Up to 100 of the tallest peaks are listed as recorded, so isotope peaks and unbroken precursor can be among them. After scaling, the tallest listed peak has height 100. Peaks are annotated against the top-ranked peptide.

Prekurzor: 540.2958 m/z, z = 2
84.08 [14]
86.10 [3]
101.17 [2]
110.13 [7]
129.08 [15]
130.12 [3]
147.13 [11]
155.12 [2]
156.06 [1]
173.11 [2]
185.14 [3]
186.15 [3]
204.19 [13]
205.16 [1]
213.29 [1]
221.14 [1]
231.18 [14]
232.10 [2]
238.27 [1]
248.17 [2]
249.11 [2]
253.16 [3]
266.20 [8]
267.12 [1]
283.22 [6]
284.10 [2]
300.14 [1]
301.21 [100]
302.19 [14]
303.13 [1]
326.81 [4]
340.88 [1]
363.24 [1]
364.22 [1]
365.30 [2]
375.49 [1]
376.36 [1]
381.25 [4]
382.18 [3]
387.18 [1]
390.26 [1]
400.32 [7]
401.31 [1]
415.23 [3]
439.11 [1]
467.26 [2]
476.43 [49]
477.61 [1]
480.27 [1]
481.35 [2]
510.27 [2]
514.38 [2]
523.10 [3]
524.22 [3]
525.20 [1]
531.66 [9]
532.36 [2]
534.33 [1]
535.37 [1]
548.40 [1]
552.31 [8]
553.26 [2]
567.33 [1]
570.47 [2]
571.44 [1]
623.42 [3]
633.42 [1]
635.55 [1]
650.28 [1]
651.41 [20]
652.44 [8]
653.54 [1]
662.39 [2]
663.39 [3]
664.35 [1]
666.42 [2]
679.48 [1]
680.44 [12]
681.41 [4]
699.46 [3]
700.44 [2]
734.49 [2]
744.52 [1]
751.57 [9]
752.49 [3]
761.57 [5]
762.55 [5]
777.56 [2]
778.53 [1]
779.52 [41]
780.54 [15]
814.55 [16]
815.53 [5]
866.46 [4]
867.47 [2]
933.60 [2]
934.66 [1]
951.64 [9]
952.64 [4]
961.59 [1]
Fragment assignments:
y(1)+	147.13
y(2)+	204.19
y(3)+	301.21
y(4)+	400.32
y(6)+	570.47
y(7)+	699.46
y(8)+	814.55
y(9)+	951.64
y(9)++	476.43
b(2)+	266.20
b(3)+	381.25
b(4)+	510.27
b(6)+	680.44
b(7)+	779.52
y(1)-H2O+	129.08
y(2)-H2O+	186.15
y(3)-H2O+	283.22
b(6)-H2O+	662.39
b(6)-NH3+	663.39
b(7)-H2O+	761.57
parent-H2O++	531.66
imm L/I	86.10
imm H	110.13
y(4)+ iso1	401.31
b(6)-NH3+ iso1	664.35
y(7)+ iso1	700.44
b(7)+ iso1	780.54
y(8)+ iso1	815.53
y(9)+ iso1	952.64
First choice: KHDEGIVPGK
Estimated confidence: near certain, 99%
Modified residues: none | Elemental formula: C47H78N14O15 | Monoisotopic mass: 1078.5771 Da | Error: -0.1 ppm | Matched intensity: 65% | Bond coverage: 8 of 9 | Protein's organism: Toxoplasma gondii | Neutral mass: 1078.577 Da

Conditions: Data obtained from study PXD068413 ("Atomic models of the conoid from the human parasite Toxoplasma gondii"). Material from Toxoplasma gondii was analysed. Digestion enzyme: trypsin. Data acquired on Orbitrap Eclipse. Fragment masses are of low resolution, good to about 0.5 m/z.